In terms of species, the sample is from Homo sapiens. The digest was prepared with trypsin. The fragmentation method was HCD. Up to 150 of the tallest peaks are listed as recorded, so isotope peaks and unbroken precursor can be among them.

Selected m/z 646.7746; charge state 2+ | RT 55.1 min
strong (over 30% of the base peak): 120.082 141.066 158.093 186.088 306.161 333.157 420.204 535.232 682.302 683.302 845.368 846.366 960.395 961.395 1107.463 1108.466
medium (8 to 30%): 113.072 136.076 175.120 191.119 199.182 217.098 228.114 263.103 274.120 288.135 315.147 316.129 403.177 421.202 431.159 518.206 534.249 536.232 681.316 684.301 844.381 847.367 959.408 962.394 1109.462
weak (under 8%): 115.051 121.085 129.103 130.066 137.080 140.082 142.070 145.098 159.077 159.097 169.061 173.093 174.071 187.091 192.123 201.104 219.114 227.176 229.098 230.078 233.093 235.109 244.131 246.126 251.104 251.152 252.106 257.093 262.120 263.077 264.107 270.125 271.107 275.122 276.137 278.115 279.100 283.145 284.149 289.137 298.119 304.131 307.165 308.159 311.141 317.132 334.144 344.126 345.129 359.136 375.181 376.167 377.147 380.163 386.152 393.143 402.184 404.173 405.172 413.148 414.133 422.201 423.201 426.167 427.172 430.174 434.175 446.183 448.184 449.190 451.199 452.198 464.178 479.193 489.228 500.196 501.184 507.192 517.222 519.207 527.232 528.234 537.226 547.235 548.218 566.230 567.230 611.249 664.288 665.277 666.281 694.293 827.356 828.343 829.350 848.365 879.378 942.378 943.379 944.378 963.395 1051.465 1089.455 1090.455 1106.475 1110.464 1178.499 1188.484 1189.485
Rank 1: NAFDYFN[+0.9840]NMR - 0.95
Monoisotopic mass: 1291.5292 Da; Mass error: +4.2 ppm; Source protein: WD repeat-containing protein 44 (WDR44, Q5JSH3); Residues: 542-551; Observed mass: 1291.535 Da
Matched peaks: imm(F) = 120.082, imm(F) M+1 = 121.085, imm(Y) = 136.076, imm(Y) M+1 = 137.080, a2 = 158.093, a2 M+1 = 159.097, b2-17 = 169.061, y1 = 175.120, b2 = 186.088, b2 M+1 = 187.091, int(AF-28) = 191.119, int(AF-28) M+1 = 192.123, int(AF) = 219.114, int(N[+0.9840]N) = 230.078, int(FD-28) = 235.109, int(DY-28) = 251.104, int(DY-28) M+1 = 252.106, int(FD) = 263.103, int(FD) M+1 = 264.107, int(DY) = 279.100, int(YF-28) = 283.145, int(YF-28) M+1 = 284.149, y2 = 306.161, y2 M+1 = 307.165, int(YF) = 311.141, b3-18 = 315.147, b3-17 = 316.129, b3-17 M+1 = 317.132, b3 = 333.157, int(AFD) = 334.144, int(FN[+0.9840]N) = 377.147, y3-17 = 403.177, y3 = 420.204, int(FDY) = 426.167, int(FDY) M+1 = 427.172, b4-18 = 430.174, b4-17 = 431.159, b4 = 448.184, b4 M+1 = 449.190, y4-18 = 517.222, y4-17 = 518.206, y4-17 M+1 = 519.207, y4 = 535.232, y4 M+1 = 536.232, b5 = 611.249, y5-17 = 665.277, y5-17 M+1 = 666.281, y5 = 682.302, y5 M+1 = 683.302, y5 M+2 = 684.301, y6-17 = 828.343, y6-17 M+1 = 829.350, y6 = 845.368, y6 M+1 = 846.366, y6 M+2 = 847.367, y6 M+3 = 848.365, y7-18 = 942.378, y7 = 960.395, y7 M+1 = 961.395, y7 M+2 = 962.394, y7 M+3 = 963.395, y8-18 = 1089.455, y8-18 M+1 = 1090.455, y8 = 1107.463, y8 M+1 = 1108.466, y8 M+2 = 1109.462, y8 M+3 = 1110.464, y9 = 1178.499